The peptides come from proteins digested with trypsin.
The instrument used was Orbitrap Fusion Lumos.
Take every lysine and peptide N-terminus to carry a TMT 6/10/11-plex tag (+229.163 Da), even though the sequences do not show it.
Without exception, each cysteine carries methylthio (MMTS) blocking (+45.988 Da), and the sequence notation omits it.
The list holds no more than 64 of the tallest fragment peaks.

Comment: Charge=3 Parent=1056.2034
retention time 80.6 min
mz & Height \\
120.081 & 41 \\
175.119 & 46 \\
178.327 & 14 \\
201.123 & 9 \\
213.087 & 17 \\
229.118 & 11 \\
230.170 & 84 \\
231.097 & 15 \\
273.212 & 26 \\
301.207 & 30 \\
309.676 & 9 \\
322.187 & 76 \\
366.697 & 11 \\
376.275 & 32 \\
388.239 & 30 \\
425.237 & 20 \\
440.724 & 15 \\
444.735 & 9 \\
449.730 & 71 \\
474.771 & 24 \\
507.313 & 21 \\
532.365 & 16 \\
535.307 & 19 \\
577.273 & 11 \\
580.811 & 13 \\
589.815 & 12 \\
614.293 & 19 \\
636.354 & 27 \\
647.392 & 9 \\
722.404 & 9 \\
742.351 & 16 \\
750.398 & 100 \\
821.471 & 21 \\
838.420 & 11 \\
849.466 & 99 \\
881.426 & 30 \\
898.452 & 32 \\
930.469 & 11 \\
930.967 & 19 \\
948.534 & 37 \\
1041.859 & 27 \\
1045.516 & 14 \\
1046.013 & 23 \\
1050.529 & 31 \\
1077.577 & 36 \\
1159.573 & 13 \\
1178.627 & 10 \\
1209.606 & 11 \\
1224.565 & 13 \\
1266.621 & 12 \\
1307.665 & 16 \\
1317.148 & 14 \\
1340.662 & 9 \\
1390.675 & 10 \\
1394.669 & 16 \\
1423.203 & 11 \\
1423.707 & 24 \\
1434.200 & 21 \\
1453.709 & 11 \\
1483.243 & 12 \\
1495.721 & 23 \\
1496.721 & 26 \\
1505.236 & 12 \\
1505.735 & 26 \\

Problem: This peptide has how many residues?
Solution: A total of 25 residues.

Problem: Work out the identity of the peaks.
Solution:
F immonium 120.081
y1 175.119
internal-TV 201.123
internal-ET-H2O 213.087
internal-VE 229.118
intact tag 230.170
internal-ET 231.097
a1 273.212
b1 301.207
y2 322.187
b2 388.239
y6-H2O++ 440.724
y6++ 449.730
a3 507.313
b3 535.307
internal-QRYE 577.273
y4 614.293
b4 636.354
a5 722.404
b5 750.398
a6 821.471
b6 849.466
y6-NH3 881.426
y6 898.452
y15++ 930.469
y15++ isotope 930.967
b7 948.534
y17++ 1045.516
y17++ isotope 1046.013
parent-NH3+++ 1050.529
b8 1077.577
y19++ 1159.573
b9 1178.627
y9-NH3 1224.565
b10 1307.665
y11-NH3 1394.669
b23++ 1423.203
b23++ isotope 1423.707
y12-NH3 1495.721
y12-NH3 isotope 1496.721

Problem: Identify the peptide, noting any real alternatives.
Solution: ASFTNVVETEFTVTGLVEDQRYEFR
Match probability: 99%

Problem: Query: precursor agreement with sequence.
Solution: Calculated m/z 1056.2013 implies an error of +2.0 ppm.

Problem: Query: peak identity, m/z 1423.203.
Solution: m/z 1423.203 is due to b23++, that is, the first 23 residues (ASFTNVVETEFTVTGLVEDQRYE), charge 2+.